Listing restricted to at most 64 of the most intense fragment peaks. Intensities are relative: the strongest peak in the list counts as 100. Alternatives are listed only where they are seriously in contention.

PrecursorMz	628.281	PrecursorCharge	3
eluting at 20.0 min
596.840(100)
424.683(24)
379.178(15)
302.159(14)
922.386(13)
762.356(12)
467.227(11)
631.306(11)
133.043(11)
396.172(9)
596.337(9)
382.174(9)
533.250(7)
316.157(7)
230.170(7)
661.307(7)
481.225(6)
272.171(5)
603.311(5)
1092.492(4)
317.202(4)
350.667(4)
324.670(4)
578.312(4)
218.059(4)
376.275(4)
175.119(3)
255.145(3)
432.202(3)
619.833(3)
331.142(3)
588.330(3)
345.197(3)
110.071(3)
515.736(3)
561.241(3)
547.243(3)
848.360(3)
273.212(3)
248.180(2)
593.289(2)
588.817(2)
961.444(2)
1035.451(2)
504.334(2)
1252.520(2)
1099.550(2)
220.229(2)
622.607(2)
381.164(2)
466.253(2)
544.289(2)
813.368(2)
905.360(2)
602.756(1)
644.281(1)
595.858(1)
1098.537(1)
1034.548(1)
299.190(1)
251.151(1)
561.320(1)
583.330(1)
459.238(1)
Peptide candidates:
  (tmt)-C(triox)LHC(cam)GLC(cam)TQTC(cam)PR (90%)
Mods: a TMT 6/10/11-plex tag on the N-terminus, trioxidation on C1, carbamidomethylation on C4, carbamidomethylation on C7 and carbamidomethylation on C11; Elemental formula: C70[13C]4H124N23[15N]O25S4; Monoisotopic mass: 1881.8157 Da; Share of listed intensity explained: 42%; Cleavages seen: 11 of 12; Protein's organism: Oceanidesulfovibrio marinus; Observed mass: 1881.821 Da; Order not fixed by the main ion series: L2-H3
Fragment ions:
424.683  b5++
922.386  y7+
762.356  y6+
631.306  b3+
133.043  immonium C(cam)
396.172  b4++
533.250  y4+
316.157  b3++
230.170  whole tag
661.307  y5+
481.225  b6++
272.171  y2+
603.311  a3+
1092.492  y9+
175.119  y1+
255.145  y2-NH3+
432.202  y3+
331.142  internal C(cam)GL
110.071  immonium H
561.241  b7++
848.360  b5+
961.444  b6+
1252.520  y10+
622.607  precursor-NH3+++
381.164  b1+
466.253  a2+
905.360  y7-NH3+
602.756  b8-H2O++
644.281  y5-NH3+

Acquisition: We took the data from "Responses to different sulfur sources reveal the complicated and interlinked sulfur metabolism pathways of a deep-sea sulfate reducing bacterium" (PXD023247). The sample analysed here came from Oceanidesulfovibrio marinus. Sample conditions: run type: fraction series; strain: CS1; material: cells. Proteolysis was carried out with trypsin. MS2 spectra: HCD, acquired on Q Exactive Plus.